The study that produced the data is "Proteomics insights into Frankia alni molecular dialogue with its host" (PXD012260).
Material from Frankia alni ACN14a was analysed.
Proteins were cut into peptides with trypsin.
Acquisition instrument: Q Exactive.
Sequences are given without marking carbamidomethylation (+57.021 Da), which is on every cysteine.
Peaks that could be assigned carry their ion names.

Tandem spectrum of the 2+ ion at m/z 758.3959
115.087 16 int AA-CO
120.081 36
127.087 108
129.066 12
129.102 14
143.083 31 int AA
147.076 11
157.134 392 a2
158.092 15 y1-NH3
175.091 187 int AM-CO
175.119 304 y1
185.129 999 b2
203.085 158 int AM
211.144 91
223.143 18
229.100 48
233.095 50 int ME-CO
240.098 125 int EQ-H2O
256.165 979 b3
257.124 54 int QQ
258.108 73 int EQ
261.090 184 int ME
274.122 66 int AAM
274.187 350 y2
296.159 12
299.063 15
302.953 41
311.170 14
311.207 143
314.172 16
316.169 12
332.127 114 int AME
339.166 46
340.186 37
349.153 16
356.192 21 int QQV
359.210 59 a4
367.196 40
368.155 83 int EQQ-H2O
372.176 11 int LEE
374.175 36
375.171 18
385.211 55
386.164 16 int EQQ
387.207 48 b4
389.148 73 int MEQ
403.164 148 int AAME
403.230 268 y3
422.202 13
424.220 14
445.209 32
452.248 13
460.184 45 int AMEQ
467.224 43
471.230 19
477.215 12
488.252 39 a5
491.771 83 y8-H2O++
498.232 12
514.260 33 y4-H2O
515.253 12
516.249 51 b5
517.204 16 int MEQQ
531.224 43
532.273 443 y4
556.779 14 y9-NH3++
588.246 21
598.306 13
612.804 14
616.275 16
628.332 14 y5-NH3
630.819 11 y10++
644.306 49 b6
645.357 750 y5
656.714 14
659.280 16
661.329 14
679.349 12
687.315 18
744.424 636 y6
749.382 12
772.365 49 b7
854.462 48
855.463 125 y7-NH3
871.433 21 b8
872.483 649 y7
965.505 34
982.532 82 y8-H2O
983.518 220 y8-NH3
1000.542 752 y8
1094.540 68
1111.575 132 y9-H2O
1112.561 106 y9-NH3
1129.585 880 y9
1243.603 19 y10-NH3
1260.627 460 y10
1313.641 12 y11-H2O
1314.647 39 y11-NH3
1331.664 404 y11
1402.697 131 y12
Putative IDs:
1. IAAMEQQVLEEVR (0.99)
Calculated monoisotopic mass: 1514.7763 Da; Intensity explained: 89%; Bonds covered: 12 of 12; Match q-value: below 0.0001; Taxon: Frankia alni; Residues the ladder does not order: none